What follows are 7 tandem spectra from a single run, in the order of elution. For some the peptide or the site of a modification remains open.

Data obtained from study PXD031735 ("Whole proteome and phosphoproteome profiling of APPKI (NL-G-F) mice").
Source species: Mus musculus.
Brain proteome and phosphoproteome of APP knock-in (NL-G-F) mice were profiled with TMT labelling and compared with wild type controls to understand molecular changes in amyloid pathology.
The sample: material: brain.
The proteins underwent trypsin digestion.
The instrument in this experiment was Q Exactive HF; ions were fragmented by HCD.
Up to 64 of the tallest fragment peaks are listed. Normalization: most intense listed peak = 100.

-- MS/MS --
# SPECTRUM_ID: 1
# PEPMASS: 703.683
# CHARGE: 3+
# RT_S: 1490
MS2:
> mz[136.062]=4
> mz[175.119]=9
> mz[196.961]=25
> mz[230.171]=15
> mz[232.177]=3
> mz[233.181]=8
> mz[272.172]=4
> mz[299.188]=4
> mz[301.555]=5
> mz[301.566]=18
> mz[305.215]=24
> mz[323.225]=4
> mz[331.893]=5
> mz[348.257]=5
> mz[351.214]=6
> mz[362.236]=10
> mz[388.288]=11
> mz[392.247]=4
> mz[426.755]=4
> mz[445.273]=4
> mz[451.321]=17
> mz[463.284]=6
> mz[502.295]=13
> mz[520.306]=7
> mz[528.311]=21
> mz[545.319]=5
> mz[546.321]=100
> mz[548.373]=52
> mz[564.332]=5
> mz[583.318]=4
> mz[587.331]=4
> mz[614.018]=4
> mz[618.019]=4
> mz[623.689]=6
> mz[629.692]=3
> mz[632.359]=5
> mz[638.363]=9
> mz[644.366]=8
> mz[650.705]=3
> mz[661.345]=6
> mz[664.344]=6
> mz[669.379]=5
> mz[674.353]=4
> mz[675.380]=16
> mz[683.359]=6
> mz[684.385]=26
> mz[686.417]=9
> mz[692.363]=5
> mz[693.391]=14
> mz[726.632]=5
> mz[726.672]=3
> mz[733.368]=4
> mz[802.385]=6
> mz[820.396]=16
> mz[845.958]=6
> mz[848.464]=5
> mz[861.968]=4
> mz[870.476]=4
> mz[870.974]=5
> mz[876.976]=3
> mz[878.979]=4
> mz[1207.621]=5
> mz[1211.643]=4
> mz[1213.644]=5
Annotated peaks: 451.321 (y1) | 548.373 (y2) | 733.368 (y10^2+) | 362.236 (b1) | 463.284 (b2) | 587.331 (y8-H3PO4^2+) | 684.385 (y10-H3PO4^2+) | 445.273 (b2-H2O) | 546.321 (b3-H3PO4) | 820.396 (b5-H2O) | 351.214 (PPR internal) | 664.344 (PPRSPE internal) | 305.215 (intact tag)
Sequence: (tmtpro)-GTT(ph)PPRSPESS(ph)PK(tmtpro) (0.50) or (tmtpro)-GTT(ph)PPRS(ph)PESSPK(tmtpro) (0.15) or (tmtpro)-GTT(ph)PPRSPES(ph)SPK(tmtpro) (0.15) or (tmtpro)-GTTPPRS(ph)PESS(ph)PK(tmtpro) (0.10)
These differ only in where the modification sits.

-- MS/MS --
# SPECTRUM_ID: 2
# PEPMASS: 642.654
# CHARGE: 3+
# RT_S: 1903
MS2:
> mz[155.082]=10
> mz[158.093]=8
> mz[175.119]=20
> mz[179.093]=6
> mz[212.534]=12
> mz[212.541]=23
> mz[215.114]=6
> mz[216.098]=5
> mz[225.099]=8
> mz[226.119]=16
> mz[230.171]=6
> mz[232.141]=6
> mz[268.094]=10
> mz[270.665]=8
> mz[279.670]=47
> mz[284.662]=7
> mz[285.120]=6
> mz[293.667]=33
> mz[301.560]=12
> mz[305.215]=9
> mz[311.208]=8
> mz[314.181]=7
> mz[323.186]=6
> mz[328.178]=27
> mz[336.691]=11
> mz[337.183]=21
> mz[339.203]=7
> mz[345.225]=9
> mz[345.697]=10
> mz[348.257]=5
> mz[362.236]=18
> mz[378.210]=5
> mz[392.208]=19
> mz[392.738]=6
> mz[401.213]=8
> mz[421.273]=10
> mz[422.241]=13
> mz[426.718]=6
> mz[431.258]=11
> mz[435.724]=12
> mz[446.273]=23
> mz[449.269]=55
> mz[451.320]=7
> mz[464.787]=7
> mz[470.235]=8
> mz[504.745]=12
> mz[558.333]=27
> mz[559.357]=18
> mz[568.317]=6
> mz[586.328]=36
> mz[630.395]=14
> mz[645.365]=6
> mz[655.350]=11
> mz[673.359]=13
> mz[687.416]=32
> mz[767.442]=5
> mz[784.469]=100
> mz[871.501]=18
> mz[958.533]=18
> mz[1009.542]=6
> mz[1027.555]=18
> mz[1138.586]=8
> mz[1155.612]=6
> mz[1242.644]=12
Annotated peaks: 175.119 (y1) | 232.141 (y2) | 345.225 (y3) | 446.273 (y4) | 559.357 (y5) | 630.395 (y6) | 687.416 (y7) | 784.469 (y8) | 392.738 (y8^2+) | 871.501 (y9) | 958.533 (y10) | 362.236 (b1) | 449.269 (b2) | 586.328 (b3) | 293.667 (b3^2+) | 673.359 (b4) | 337.183 (b4^2+) | 401.213 (b5^2+) | 158.093 (y1-NH3) | 215.114 (y2-NH3) | 767.442 (y8-NH3) | 1027.555 (y11-H3PO4) | 1155.612 (y12-H3PO4) | 1242.644 (y13-H3PO4) | 431.258 (b2-H2O) | 568.317 (b3-H2O) | 284.662 (b3-H2O^2+) | 655.350 (b4-H2O) | 328.178 (b4-H2O^2+) | 392.208 (b5-H2O^2+) | 435.724 (b6-H3PO4^2+) | 421.273 (a2) | 558.333 (a3) | 645.365 (a4) | 155.082 (PG internal) | 216.098 (SQ internal) | 225.099 (SH internal) | 226.119 (PGA internal) | 339.203 (PGAL internal) | 305.215 (intact tag)
Sequence: (tmtpro)-GSHSQS(ph)SSPGALTLGR (0.98)
Mods: a TMTpro tag on the N-terminus and phosphorylation on S6; Matched intensity: 74%; Bonds covered: 15 of 15

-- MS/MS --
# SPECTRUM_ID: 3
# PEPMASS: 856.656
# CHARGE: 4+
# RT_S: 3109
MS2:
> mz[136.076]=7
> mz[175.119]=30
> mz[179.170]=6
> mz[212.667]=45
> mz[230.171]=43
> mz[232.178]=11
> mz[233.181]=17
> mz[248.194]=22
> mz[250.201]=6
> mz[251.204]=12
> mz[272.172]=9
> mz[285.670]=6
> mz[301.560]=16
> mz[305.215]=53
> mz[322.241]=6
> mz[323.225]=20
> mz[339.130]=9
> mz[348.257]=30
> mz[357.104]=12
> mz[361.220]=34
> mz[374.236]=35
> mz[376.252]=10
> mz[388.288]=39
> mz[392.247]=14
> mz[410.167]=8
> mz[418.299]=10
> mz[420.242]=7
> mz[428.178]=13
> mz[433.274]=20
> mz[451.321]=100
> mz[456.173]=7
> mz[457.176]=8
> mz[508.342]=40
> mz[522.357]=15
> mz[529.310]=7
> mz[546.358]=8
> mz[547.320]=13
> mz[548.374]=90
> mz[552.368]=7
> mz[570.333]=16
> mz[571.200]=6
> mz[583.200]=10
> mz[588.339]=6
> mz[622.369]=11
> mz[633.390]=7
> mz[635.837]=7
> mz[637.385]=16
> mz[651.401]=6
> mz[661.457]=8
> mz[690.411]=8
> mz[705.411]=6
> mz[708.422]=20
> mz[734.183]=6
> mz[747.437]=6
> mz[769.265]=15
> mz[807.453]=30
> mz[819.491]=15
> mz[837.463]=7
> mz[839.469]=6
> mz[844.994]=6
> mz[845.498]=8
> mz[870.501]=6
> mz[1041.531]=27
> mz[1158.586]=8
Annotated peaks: none
Sequence: not identified

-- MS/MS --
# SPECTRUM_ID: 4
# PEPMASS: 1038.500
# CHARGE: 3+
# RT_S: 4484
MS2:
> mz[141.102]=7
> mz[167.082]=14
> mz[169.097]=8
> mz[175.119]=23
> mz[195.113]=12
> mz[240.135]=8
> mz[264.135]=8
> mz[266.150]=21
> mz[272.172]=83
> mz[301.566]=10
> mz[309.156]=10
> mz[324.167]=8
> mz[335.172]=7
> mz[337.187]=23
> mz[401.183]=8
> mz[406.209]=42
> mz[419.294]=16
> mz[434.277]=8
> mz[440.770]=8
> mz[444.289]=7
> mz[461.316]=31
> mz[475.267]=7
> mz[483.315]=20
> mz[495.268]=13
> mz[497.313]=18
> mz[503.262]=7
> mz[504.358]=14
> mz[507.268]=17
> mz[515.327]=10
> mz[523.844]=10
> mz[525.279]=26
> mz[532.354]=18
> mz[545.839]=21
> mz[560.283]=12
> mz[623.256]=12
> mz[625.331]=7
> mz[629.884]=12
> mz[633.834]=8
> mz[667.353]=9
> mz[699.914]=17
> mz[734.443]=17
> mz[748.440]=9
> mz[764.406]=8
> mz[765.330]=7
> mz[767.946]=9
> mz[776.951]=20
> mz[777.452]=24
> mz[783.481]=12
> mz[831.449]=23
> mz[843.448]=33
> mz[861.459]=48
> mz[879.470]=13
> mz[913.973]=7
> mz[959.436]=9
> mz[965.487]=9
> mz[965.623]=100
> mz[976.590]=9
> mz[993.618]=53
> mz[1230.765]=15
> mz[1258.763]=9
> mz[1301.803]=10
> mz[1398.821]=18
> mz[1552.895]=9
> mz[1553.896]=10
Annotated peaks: none
Sequence: unidentified

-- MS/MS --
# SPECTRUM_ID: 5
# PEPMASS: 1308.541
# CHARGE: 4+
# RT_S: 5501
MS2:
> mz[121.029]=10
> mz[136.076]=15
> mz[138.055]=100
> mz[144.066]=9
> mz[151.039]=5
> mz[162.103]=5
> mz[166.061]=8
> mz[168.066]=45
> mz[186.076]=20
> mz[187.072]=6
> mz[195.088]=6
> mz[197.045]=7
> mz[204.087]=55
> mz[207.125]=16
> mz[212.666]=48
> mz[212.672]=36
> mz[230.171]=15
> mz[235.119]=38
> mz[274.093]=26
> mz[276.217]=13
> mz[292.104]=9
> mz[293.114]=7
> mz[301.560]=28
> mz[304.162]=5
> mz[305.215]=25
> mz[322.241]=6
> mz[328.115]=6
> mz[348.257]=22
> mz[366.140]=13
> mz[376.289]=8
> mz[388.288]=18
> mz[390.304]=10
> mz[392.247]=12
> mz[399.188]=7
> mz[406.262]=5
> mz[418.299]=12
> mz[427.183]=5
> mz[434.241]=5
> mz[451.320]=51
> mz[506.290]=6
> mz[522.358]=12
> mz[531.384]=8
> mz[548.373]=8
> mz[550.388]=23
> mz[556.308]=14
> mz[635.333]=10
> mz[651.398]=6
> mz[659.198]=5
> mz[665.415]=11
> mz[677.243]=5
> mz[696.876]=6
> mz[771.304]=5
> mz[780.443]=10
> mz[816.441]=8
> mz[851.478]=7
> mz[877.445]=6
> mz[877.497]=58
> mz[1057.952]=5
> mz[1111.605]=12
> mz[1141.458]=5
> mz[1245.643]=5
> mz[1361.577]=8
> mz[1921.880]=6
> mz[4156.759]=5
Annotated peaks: none
Sequence: none found

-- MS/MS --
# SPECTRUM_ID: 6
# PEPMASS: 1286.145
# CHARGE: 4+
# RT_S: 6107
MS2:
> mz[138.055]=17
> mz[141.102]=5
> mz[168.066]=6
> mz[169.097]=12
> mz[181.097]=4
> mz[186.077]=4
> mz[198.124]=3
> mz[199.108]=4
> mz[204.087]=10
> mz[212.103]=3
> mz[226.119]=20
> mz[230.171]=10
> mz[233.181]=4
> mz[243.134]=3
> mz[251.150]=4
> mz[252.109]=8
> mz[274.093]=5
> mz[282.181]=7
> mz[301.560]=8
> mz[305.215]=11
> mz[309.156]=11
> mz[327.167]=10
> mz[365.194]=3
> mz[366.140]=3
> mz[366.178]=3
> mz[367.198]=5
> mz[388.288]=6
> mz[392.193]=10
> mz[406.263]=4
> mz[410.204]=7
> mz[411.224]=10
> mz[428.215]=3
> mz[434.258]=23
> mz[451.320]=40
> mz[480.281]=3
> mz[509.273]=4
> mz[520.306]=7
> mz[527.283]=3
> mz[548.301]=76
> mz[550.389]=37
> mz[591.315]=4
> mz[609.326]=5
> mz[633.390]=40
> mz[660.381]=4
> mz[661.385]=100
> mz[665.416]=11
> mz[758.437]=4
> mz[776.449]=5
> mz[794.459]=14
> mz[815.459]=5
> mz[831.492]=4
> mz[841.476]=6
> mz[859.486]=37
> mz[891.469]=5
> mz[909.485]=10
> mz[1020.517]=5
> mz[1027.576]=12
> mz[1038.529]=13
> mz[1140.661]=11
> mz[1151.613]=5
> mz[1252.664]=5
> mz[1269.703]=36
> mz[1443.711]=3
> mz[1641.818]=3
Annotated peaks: none
Sequence: no peptide assigned

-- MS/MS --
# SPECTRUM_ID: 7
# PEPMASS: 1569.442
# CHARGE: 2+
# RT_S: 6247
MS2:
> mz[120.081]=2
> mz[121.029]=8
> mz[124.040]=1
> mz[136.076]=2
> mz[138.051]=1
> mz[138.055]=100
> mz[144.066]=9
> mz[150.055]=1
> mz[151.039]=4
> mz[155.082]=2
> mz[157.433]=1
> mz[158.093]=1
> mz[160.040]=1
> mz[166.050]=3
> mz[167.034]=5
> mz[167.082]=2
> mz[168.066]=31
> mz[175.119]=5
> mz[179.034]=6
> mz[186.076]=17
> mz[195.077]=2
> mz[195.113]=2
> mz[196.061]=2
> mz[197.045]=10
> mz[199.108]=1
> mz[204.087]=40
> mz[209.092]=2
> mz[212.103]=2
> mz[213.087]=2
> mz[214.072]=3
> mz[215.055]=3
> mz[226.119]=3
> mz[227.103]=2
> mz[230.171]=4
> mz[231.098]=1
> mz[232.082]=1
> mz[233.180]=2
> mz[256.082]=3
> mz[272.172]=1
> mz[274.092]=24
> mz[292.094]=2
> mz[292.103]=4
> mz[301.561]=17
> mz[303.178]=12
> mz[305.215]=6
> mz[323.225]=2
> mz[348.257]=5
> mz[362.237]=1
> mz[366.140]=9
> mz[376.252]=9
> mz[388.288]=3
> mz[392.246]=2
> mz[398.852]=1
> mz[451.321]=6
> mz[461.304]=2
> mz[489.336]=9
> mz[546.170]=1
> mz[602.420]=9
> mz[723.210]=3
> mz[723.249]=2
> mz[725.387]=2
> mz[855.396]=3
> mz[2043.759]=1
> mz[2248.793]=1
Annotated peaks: none
Sequence: unidentified